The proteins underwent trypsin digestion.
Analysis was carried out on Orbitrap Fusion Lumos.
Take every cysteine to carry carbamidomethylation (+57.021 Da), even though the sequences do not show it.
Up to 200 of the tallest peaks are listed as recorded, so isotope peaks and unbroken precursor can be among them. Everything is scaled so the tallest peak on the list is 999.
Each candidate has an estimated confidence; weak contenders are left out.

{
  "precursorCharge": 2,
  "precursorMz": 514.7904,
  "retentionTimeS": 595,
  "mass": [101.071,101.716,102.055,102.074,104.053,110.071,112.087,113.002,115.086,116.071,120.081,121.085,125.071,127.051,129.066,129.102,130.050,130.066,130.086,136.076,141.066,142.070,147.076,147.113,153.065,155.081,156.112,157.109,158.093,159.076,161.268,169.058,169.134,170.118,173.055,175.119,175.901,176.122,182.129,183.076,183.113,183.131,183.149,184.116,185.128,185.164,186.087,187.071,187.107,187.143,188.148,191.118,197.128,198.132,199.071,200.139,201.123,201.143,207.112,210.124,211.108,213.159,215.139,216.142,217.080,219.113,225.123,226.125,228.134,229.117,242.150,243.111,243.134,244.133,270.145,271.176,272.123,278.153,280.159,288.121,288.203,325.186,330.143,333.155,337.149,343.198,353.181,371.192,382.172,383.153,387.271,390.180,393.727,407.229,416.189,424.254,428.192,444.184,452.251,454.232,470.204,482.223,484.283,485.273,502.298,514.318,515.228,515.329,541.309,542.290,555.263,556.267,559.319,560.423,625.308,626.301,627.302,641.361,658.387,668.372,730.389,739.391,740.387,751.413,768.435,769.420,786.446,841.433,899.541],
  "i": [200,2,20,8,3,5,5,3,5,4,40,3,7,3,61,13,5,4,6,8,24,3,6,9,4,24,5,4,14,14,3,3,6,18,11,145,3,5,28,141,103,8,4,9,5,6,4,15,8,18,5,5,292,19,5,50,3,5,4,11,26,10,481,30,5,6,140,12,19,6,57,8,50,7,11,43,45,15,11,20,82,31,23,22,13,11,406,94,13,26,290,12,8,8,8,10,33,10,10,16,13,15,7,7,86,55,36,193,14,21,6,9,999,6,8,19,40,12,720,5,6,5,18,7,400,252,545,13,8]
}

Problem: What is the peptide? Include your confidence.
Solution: EIQVGDVIR (0.99)

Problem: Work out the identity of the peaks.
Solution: y5 = 559.319, y6 = 658.387, y7 = 786.446, a2 = 215.139, b3-18 = 353.181, y7-18 = 768.435, y3 = 387.271, y7-17 = 769.420, immonium Q = 101.071, y1 = 175.119, b2-18 = 225.123, b3 = 371.192, y4 = 502.298, y2 = 288.203, IQ internal = 242.150, QV-28 internal = 200.139, b2 = 243.134, VGD internal = 272.123, y2-17 = 271.176, a2 iso1 = 216.142, y5-17 = 542.290, a1 = 102.055, QV internal = 228.134, y1-17 = 158.093, y5-18 = 541.309, b2-18 iso1 = 226.125, y6-17 = 641.361, a3 = 343.198, GD internal = 173.055, b4-18 = 452.251, VI internal = 213.159, immonium Q iso1 = 102.074, y7^2+ = 393.727, y4-18 = 484.283, y4-17 = 485.273, VI-28 internal = 185.164, QV-28 internal iso1 = 201.143, y1 iso1 = 176.122, immonium R-17 = 112.087, y1-18 = 157.109

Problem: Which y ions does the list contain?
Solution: y1, y2, y3, y4, y5, y6 and y7.